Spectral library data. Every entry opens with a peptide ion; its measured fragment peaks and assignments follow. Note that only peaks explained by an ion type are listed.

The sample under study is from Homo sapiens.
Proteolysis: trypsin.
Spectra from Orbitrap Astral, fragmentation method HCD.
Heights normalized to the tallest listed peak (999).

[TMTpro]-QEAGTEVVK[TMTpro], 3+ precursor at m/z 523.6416
141.066	142	GT-H2O internal
159.076	79	GT internal
275.697	54	y2^2
305.213	134	intact tag
405.275	39	a1
433.273	206	b1
451.321	999	y1
534.324	37	a2
550.388	826	y2
562.316	609	b2
605.360	50	a3
633.350	284	b3
649.459	204	y3
690.374	290	b4
763.429	36	a5
773.411	203	b5-H2O
778.495	56	y4
791.420	113	b5
892.467	107	a6
902.451	67	b6-H2O
920.463	490	b6
1019.533	92	b7
Certainty: 99%